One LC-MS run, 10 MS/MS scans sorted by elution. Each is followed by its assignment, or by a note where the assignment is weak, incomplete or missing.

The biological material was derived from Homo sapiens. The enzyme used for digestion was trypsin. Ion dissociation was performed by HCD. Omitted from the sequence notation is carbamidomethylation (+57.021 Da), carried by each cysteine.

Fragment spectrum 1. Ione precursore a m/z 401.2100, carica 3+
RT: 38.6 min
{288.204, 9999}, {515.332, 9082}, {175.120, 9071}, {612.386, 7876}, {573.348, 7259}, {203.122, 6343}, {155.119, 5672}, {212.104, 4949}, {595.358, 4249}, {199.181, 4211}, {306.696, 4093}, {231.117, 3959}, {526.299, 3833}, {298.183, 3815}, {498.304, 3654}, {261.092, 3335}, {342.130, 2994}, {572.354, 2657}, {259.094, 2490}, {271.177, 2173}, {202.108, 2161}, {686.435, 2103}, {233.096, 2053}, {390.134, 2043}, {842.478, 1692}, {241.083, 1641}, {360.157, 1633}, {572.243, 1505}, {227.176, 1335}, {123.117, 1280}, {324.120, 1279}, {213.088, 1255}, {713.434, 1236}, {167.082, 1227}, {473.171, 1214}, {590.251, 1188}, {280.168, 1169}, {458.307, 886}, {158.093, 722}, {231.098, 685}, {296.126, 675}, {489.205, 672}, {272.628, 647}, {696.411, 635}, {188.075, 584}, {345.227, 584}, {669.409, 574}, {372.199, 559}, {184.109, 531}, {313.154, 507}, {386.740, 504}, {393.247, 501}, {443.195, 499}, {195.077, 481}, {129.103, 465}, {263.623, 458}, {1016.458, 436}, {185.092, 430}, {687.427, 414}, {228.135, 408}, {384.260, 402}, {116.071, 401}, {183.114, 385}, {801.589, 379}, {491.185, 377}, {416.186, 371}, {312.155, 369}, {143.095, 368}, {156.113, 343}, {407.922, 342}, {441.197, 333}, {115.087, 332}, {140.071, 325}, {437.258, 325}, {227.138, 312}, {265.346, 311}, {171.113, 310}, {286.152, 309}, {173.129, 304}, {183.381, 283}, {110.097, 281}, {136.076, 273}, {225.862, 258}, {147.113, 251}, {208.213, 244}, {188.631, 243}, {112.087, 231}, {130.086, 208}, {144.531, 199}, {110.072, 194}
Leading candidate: VMEETPNILR, 0.90
Mods: none | Intensity explained: 67% | Source protein: Rab11 family-interacting protein 1 (RAB11FIP1, Q6WKZ4) | Precursor neutral mass: 1200.608 Da
Assignments: y2 288.204, y4 515.332, y1 175.120, y5 612.386, a2 203.122, int(PN) 212.104, y5-NH3 595.358, int(IL-CO) 199.181, y5(2+) 306.696, b2 231.117, y5-NH3(2+) 298.183, y4-NH3 498.304, int(ME) 261.092, int(EE) 259.094, y2-NH3 271.177, int(ME-CO) 233.096, int(MEE) 390.134, y7 842.478, int(EE-H2O) 241.083, b3 360.157, b5-H2O 572.243, int(IL) 227.176, int(ET-H2O) 213.088, y6 713.434, b5 590.251, y1-NH3 158.093, int(ET) 231.098, b4 489.205, y6-NH3 696.411, int(PN-CO) 184.109, int(TPN) 313.154, int(NI) 228.135, y3-NH3 384.260, int(MEET) 491.185, imm R-NH3 112.087

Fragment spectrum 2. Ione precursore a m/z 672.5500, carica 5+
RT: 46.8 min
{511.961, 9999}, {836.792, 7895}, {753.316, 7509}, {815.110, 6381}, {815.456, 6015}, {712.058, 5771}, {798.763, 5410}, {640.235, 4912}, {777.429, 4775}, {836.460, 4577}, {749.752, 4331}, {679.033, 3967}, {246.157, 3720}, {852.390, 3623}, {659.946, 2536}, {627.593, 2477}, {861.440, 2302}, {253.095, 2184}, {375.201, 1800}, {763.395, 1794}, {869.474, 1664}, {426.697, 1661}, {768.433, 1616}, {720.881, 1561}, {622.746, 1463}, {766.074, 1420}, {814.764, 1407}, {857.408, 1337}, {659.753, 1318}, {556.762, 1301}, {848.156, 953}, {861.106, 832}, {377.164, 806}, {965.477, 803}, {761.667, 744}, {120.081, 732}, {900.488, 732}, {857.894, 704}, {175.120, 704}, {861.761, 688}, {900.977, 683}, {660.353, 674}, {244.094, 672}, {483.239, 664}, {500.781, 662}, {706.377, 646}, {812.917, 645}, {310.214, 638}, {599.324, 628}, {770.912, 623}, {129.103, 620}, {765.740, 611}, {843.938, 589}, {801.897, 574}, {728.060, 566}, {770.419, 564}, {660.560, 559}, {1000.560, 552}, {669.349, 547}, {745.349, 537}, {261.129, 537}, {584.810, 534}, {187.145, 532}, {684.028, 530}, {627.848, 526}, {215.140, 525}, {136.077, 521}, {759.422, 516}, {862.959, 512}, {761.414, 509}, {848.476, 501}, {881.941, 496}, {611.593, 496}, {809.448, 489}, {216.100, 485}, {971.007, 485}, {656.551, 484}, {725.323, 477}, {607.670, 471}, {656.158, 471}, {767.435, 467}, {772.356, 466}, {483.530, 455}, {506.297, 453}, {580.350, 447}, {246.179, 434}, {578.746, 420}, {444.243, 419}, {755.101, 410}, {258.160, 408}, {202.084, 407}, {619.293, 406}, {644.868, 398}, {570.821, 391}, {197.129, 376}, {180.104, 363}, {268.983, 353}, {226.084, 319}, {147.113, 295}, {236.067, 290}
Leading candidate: DHADSNIVIM[Oxidation]LVGNKSDLRHLRAVPTDEAR, 0.90
Mods: oxidation on M10 | Intensity explained: 53% | Precursor neutral mass: 3357.714 Da
Assignments: y13(3+) 511.961, y22(3+) M+1 836.792, b7 753.316, y19(3+) 712.058, y21(3+) 798.763, b6 640.235, y22(3+) 836.460, y20(3+) 749.752, y18(3+) 679.033, y2 246.157, b8 852.390, b2 253.095, y3 375.201, y23(3+) 869.474, b8(2+) 426.697, precursor-CH4SO(5+) 659.753, b10(2+) 556.762, b7(2+) 377.164, b9 965.477, y1 175.120, b9(2+) 483.239, int(IM[Oxidation]) 261.129, a7 725.323, y13(2+) 767.435, int(SN) 202.084, int(VP) 197.129

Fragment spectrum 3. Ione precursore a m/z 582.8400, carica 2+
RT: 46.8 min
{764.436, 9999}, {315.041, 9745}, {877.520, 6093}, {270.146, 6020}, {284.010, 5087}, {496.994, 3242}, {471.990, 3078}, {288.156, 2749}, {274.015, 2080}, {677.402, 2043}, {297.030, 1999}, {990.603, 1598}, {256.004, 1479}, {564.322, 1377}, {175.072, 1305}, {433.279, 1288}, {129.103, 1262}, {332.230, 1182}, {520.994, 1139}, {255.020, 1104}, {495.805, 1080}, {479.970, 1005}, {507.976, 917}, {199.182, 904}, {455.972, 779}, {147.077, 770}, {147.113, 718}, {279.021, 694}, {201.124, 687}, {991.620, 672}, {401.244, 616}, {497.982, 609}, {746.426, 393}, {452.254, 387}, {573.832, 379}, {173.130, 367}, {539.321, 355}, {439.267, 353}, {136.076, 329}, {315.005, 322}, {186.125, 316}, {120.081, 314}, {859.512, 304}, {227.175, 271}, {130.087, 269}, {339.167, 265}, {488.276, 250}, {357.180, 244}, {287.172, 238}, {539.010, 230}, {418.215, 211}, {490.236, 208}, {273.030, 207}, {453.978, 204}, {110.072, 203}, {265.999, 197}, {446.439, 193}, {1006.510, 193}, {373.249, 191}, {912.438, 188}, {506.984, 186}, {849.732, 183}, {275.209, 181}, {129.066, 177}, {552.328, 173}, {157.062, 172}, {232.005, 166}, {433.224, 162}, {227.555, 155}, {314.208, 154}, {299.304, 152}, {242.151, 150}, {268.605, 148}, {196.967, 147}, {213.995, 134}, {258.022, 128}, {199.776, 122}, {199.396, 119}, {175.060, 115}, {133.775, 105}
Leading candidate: SSLLSLMTGKK, 0.99
Mods: none | Intensity explained: 53% | Source protein: Rab11 family-interacting protein 1 (RAB11FIP1, Q6WKZ4) | Precursor neutral mass: 1163.665 Da
Assignments: y7 764.436, y8 877.520, b3-H2O 270.146, b3 288.156, y6 677.402, y9 990.603, y5 564.322, b2 175.072, y4 433.279, y1-H2O 129.103, y3 332.230, y9(2+) 495.805, int(LL-CO) 199.182, a2 147.077, y1 147.113, int(SL) 201.124, b4 401.244, y7-H2O 746.426, precursor-H2O(2+) 573.832, int(SL-CO) 173.130, y10(2+) 539.321, y8(2+) 439.267, int(GK) 186.125, y8-H2O 859.512, int(LL) 227.175, y1-NH3 130.087, b5 488.276, int(TGK) 287.172, int(MTGK) 418.215, a4 373.249, y2 275.209, b2-H2O 157.062, int(SLL) 314.208

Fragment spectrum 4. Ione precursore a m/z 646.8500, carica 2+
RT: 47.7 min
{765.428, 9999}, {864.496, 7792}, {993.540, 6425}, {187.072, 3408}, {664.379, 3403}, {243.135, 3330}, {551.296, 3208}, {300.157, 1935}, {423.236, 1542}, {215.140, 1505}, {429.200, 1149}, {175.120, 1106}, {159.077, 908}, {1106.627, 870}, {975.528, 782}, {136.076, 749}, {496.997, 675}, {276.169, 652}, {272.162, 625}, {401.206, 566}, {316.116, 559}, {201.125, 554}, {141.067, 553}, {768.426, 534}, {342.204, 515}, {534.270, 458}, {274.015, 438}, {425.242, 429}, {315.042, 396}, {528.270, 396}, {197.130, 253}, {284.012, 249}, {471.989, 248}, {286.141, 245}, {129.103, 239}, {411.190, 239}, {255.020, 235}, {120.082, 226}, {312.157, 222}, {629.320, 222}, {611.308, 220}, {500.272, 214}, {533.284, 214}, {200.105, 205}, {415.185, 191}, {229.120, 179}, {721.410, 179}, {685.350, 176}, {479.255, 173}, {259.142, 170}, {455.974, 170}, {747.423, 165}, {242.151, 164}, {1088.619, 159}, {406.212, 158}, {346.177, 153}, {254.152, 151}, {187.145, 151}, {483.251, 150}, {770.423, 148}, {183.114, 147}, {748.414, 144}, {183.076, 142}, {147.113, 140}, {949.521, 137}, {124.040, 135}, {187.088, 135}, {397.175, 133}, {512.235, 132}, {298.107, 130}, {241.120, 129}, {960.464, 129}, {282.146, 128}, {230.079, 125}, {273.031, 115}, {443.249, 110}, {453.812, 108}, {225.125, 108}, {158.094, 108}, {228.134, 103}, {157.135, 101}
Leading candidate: GEIEVTIQFTR, 0.99
Mods: none | Intensity explained: 85% | Source protein: Rab11 family-interacting protein 5 (RAB11FIP5, Q9BXF6) | Precursor neutral mass: 1291.685 Da
Assignments: y6 765.428, y7 864.496, y8 993.540, b2 187.072, y5 664.379, int(EI) 243.135, y4 551.296, b3 300.157, y3 423.236, int(TI) 215.140, b4 429.200, y1 175.120, a2 159.077, y9 1106.627, y8-H2O 975.528, y2 276.169, a3 272.162, a4 401.206, int(VT) 201.125, int(IEV) 342.204, y4-NH3 534.270, b5 528.270, int(TI-H2O) 197.130, b4-H2O 411.190, imm F 120.082, b6 629.320, b6-H2O 611.308, a5 500.272, y4-H2O 533.284, int(EV) 229.120, y2-NH3 259.142, y6-H2O 747.423, int(IQ) 242.151, y9-H2O 1088.619, y3-NH3 406.212, int(TI-CO) 187.145, int(VT-H2O) 183.114, b3-H2O 282.146, int(IEVT) 443.249, int(EI-H2O) 225.125, y1-NH3 158.094

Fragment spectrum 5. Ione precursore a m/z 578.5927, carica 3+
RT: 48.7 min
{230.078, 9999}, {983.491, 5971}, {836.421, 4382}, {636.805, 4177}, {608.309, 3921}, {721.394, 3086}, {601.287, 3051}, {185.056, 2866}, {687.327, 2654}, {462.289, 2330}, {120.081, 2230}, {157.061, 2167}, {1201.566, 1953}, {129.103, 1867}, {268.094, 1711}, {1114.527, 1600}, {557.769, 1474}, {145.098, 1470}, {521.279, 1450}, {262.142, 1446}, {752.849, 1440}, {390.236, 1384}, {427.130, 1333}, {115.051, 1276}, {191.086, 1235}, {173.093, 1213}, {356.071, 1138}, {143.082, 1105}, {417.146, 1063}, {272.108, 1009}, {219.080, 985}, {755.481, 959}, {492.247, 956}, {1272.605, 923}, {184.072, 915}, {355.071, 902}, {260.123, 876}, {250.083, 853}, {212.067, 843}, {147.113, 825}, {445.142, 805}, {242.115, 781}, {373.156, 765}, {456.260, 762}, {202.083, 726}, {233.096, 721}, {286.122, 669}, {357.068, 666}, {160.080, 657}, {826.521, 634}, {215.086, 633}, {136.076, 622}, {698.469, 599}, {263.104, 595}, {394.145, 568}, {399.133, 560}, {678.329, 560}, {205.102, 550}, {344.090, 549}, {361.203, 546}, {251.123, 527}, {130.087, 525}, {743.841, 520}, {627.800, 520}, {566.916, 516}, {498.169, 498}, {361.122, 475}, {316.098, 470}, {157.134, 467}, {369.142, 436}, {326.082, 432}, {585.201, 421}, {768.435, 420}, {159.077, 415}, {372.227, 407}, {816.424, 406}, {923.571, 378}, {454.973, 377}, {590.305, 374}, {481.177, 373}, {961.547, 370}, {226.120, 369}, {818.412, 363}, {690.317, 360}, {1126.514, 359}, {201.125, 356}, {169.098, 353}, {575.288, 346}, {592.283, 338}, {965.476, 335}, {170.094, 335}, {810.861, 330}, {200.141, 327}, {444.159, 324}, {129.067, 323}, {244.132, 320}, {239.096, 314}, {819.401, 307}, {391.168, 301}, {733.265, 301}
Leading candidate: NN[Deamidated]MTASMFDLSMKDK, 0.75; alternatively N[Deamidated]NMTASMFDLSMKDK, 0.20
Precursor neutral mass: 1732.756 Da
Assignments (first sequence): b2 230.078, y8 983.491, y7 836.421, y11(2+) 636.805, y5 608.309, y6 721.394, y10(2+) 601.287, y12(2+) 687.327, imm F 120.081, y10 1201.566, y1-H2O 129.103, y9 1114.527, y9(2+) 557.769, int(TA-CO) 145.098, y4 521.279, y2 262.142, y13(2+) 752.849, y3 390.236, int(SM-CO) 191.086, int(TA) 173.093, int(SM) 219.080, y8(2+) 492.247, y11 1272.605, int(TAS) 260.123, b2-H2O 212.067, y1 147.113, b4-NH3 445.142, int(TAS-H2O) 242.115, a2 202.083, int(MT) 233.096, int(MT-H2O) 215.086, int(FD) 263.104, int(MFD) 394.145, y12-H2O(2+) 678.329, int(MT-CO) 205.102, b3-NH3 344.090, y6(2+) 361.203, y1-NH3 130.087, y13-H2O(2+) 743.841, y11-H2O(2+) 627.800, b3 361.122, int(AS) 159.077, y3-H2O 372.227, y5-H2O 590.305, int(SMFD) 481.177, y7-H2O 818.412, int(LS) 201.125, y10-H2O(2+) 592.283, y8-H2O 965.476, b4-H2O 444.159, y2-H2O 244.132, y7-NH3 819.401, int(MTAS) 391.168, b7-H2O 733.265

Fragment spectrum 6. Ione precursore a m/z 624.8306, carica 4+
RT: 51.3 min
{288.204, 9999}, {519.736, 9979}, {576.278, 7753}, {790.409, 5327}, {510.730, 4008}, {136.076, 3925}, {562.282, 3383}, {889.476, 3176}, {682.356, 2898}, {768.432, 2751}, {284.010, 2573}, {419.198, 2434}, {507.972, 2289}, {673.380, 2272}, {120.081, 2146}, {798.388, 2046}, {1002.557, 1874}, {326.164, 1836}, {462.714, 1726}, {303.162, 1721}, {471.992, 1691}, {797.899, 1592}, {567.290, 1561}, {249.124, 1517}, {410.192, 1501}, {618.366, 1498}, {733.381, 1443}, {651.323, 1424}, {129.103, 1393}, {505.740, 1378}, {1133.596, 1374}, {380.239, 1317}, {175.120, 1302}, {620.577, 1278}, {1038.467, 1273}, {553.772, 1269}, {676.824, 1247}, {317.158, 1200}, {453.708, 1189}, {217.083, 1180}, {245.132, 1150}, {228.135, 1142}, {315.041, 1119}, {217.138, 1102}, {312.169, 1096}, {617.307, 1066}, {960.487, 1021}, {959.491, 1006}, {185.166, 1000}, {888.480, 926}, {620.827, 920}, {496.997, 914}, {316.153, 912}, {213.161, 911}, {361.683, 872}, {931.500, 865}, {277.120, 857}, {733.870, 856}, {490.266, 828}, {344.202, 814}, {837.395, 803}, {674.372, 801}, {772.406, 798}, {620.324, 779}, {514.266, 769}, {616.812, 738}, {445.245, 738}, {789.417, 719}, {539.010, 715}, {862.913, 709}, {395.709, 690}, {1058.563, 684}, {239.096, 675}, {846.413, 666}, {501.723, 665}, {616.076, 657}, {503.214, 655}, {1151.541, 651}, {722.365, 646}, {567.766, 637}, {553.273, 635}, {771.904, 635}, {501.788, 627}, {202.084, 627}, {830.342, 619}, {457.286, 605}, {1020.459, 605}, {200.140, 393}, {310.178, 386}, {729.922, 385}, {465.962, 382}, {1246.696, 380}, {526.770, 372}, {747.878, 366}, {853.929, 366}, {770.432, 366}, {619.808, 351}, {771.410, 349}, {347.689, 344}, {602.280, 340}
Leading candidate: ELRDHADSNIVIMLVGN[Deamidated]KSDLR, 0.99
Mods: deamidation on N17 | Intensity explained: 62% | Precursor neutral mass: 2495.293 Da
Assignments: y2 288.204, b9(2+) 519.736, b10(2+) 576.278, y7 790.409, b9-H2O(2+) 510.730, y8 889.476, b12(2+) 682.356, b7(2+) 419.198, y12(2+) 673.380, y9 1002.557, b5(2+) 326.164, b8(2+) 462.714, b4-NH3(2+) 249.124, b7-H2O(2+) 410.192, y5 618.366, y6 733.381, b5 651.323, y10 1133.596, y1 175.120, precursor-NH3(4+) 620.577, b9 1038.467, b5-H2O(2+) 317.158, b8-H2O(2+) 453.708, y6(3+) 245.132, int(NI) 228.135, b11-NH3(2+) 617.307, int(IV-CO) 185.166, precursor-NH3(4+) M+1 620.827, int(SDL) 316.153, int(IV) 213.161, b6(2+) 361.683, y4 490.266, int(VIM) 344.202, b7 837.395, y7-H2O 772.406, precursor-H2O(4+) 620.324, b4 514.266, b11-H2O(2+) 616.812, y8(2+) 445.245, y7(2+) 395.709, b10 1151.541, b6 722.365, b10-NH3(2+) 567.766, y9(2+) 501.788, int(SN) 202.084, int(IVIM) 457.286, b9-H2O 1020.459, int(NI-CO) 200.140, y13(2+) 729.922, y11 1246.696, b13(2+) 747.878

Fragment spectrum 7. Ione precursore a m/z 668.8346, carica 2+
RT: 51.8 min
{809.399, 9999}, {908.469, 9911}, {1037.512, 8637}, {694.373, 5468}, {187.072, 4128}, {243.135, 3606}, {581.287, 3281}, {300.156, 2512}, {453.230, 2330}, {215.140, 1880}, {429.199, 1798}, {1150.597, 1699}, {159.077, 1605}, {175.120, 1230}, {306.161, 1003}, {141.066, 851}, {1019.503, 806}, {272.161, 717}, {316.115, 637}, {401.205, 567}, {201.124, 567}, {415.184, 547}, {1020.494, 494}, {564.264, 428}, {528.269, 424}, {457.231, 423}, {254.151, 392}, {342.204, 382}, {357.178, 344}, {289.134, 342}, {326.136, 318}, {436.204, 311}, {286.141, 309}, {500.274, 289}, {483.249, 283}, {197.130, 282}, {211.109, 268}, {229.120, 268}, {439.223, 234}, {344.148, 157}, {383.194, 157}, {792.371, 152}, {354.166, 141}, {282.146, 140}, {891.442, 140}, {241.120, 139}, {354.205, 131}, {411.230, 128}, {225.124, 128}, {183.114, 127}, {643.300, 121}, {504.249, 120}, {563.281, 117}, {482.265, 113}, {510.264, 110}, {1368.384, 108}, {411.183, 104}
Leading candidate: GEIEVDIQFMR, 0.99
Mods: none | Intensity explained: 93% | Source protein: Rab11 family-interacting protein 1 (RAB11FIP1, Q6WKZ4) | Precursor neutral mass: 1335.655 Da
Assignments: y6 809.399, y7 908.469, y8 1037.512, y5 694.373, b2 187.072, int(EI) 243.135, y4 581.287, b3 300.156, y3 453.230, int(EI-CO) 215.140, b4 429.199, y9 1150.597, a2 159.077, y1 175.120, y2 306.161, y8-H2O 1019.503, a3 272.161, a4 401.205, int(EV-CO) 201.124, y8-NH3 1020.494, y4-NH3 564.264, b5 528.269, int(IEVD) 457.231, int(IEV) 342.204, int(DIQ) 357.178, y2-NH3 289.134, int(EVD-H2O) 326.136, y3-NH3 436.204, a5 500.274, int(EV-H2O) 211.109, int(EV) 229.120, int(EVD) 344.148, y6-NH3 792.371, b3-H2O 282.146, y7-NH3 891.442, int(EI-H2O) 225.124, b6 643.300, int(DIQF) 504.249, y4-H2O 563.281

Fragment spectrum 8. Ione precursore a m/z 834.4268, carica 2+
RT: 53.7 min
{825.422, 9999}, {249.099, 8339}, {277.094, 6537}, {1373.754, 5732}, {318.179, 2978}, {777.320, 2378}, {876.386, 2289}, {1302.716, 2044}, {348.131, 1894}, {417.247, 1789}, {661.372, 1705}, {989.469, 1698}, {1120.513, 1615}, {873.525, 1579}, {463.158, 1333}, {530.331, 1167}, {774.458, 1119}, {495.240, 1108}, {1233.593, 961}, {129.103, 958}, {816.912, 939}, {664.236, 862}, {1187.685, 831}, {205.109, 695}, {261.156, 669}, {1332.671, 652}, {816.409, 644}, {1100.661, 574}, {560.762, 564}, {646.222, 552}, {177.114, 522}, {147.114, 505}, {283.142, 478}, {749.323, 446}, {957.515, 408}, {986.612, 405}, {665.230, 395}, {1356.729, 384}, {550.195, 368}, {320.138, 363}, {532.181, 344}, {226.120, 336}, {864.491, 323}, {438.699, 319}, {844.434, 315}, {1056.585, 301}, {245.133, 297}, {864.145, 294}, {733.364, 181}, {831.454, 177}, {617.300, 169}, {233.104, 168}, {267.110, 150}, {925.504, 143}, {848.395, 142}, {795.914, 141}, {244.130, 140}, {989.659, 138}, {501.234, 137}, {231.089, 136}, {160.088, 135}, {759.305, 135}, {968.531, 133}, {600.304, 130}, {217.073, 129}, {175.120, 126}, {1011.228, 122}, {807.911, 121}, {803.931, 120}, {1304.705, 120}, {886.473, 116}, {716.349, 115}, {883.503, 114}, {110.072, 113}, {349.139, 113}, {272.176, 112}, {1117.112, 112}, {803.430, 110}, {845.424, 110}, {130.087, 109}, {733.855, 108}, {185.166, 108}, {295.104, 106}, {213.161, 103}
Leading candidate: [Acetyl]-DHADSNIVIMLVGNK, 0.99
Mods: acetylation on the N-terminus | Intensity explained: 74% | Precursor neutral mass: 1666.839 Da
Assignments: precursor-H2O(2+) 825.422, b2-H2O 277.094, y13 1373.754, y3 318.179, b7-H2O 777.320, b8-H2O 876.386, y12 1302.716, b3-H2O 348.131, y4 417.247, y6 661.372, b9-H2O 989.469, b10-H2O 1120.513, y8 873.525, b4-H2O 463.158, y5 530.331, y7 774.458, b9-H2O(2+) 495.240, b11-H2O 1233.593, y1-H2O 129.103, b6-H2O 664.236, y11 1187.685, y2 261.156, b12-H2O 1332.671, y10 1100.661, b10-H2O(2+) 560.762, y1 147.114, y9 986.612, y13-NH3 1356.729, b5-H2O 550.195, b8-H2O(2+) 438.699, int(IM) 245.133, b11-H2O(2+) 617.300, a2 267.110, y2-NH3 244.130, imm H 110.072, y1-NH3 130.087, int(IV-CO) 185.166, b2 295.104, int(IV) 213.161

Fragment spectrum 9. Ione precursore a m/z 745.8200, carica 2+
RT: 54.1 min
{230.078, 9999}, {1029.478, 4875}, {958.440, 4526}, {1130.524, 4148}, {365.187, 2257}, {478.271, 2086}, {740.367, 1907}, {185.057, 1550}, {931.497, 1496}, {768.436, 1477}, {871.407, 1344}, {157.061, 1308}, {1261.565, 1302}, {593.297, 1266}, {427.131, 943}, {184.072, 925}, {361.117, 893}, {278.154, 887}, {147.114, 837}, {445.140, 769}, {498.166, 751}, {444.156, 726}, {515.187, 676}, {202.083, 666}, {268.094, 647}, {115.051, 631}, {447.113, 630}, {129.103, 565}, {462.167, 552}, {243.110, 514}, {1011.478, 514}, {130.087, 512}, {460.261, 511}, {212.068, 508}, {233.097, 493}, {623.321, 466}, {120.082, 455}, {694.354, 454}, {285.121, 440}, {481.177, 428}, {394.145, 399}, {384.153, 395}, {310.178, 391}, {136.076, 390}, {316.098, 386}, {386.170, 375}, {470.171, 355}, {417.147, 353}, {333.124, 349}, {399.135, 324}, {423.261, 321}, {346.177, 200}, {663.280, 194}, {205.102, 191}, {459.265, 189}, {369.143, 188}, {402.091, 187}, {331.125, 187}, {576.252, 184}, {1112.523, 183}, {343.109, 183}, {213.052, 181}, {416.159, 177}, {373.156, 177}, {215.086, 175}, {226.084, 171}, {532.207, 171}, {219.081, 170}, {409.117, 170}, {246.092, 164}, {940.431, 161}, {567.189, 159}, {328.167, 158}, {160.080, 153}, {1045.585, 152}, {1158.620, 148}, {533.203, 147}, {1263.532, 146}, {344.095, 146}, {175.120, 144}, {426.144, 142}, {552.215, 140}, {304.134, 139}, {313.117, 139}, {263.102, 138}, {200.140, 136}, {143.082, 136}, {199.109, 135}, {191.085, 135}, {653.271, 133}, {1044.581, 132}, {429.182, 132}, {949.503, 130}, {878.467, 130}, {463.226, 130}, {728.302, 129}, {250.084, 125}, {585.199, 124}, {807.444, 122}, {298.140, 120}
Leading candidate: NN[Deamidated]MTASMFDLSMK, 0.50; alternatively N[Deamidated]NMTASMFDLSMK, 0.45
Precursor neutral mass: 1489.625 Da
Assignments (first sequence): b2 230.078, y9 1029.478, y8 958.440, y10 1130.524, y3 365.187, y4 478.271, y6 740.367, y7 871.407, y11 1261.565, y5 593.297, b3 361.117, y2 278.154, y1 147.114, b4-NH3 445.140, b4-H2O 444.156, a2 202.083, y1-H2O 129.103, b4 462.167, y1-NH3 130.087, y4-H2O 460.261, b2-H2O 212.068, int(MT) 233.097, imm F 120.082, int(SMFD) 481.177, int(MFD) 394.145, a3 333.124, int(MT-CO) 205.102, y10-H2O 1112.523, b3-H2O 343.109, b2-NH3 213.052, int(MT-H2O) 215.086, int(SM) 219.081, y8-H2O 940.431, b5 533.203, b3-NH3 344.095, int(MTA) 304.134, int(FD) 263.102, int(SM-CO) 191.085

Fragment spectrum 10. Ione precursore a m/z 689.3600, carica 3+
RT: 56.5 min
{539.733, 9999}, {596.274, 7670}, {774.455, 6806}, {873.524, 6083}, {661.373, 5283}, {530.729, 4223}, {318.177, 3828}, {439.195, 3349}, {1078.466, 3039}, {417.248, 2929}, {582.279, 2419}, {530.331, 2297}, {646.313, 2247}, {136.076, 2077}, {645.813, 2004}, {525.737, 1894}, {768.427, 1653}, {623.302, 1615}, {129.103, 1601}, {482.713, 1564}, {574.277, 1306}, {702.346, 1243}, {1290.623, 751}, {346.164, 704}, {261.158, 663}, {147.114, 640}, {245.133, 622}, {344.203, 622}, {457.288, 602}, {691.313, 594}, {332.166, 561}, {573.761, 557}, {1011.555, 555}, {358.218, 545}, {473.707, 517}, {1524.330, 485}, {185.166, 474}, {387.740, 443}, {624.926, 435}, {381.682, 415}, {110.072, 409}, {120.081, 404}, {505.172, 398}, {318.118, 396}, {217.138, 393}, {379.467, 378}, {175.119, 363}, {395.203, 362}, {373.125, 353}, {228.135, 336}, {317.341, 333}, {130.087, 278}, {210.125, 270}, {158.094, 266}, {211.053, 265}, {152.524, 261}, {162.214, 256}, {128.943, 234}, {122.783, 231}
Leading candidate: [Acetyl]-ELRDHADSNIVIMLVGNK, 0.90
Mods: acetylation on the N-terminus | Intensity explained: 36% | Precursor neutral mass: 2065.058 Da
Assignments: y7 774.455, y8 873.524, y6 661.373, y3 318.177, y4 417.248, y5 530.331, y1-H2O 129.103, y2 261.158, y1 147.114, int(VIM) 344.203, int(IVIM) 457.288, int(IML) 358.218, imm H 110.072, y1-NH3 130.087